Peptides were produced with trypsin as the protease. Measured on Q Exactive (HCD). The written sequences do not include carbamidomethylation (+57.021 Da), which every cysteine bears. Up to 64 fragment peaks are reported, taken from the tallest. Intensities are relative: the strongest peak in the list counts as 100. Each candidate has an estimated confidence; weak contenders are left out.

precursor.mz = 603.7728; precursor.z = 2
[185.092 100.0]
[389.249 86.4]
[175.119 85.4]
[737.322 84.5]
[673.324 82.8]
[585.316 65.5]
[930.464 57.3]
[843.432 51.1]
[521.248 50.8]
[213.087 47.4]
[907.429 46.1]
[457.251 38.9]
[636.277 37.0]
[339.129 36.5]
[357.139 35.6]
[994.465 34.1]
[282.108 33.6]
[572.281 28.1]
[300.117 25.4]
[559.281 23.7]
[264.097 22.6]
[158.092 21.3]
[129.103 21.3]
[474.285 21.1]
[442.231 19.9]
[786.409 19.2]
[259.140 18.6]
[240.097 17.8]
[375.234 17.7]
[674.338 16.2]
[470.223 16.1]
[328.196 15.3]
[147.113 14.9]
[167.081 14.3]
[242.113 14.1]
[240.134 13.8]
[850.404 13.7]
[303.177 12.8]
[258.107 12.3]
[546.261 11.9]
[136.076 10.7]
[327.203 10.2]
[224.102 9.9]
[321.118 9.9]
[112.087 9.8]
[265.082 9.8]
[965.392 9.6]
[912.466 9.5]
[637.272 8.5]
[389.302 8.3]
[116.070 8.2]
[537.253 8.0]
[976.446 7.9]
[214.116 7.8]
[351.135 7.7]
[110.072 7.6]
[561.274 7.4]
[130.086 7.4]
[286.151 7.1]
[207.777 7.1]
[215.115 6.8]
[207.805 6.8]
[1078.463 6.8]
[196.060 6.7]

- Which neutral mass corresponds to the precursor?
  The expression (m/z − 1.00728) × 2 evaluates to 1205.531 Da.

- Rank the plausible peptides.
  {"DPSGLTDAM(+15.99)QR": 0.99}

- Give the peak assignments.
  {"a2+": 185.09, "y1+": 175.12, "y6+": 737.32, "y6-CH4SO+": 673.32, "y9-CH4SO+": 930.46, "y8-CH4SO+": 843.43, "y4+": 521.25, "b2+": 213.09, "y8+": 907.43, "y4-CH4SO+": 457.25, "y5+": 636.28, "b4-H2O+": 339.13, "b4+": 357.14, "y9+": 994.47, "b3-H2O+": 282.11, "y5-CH4SO+": 572.28, "b3+": 300.12, "y1-NH3+": 158.09, "a5+": 442.23, "y7-CH4SO+": 786.41, "b5+": 470.22, "internal PSG": 242.11, "y7+": 850.40, "y2+": 303.18, "y10++": 546.26, "internal PSG-H2O": 224.10, "imm R-NH3": 112.09, "y10-H2O++": 537.25, "y9-H2O+": 976.45, "y2-NH3+": 286.15}

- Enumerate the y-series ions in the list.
  y1, y2, y4, y5, y6, y7, y8, y9 and y10.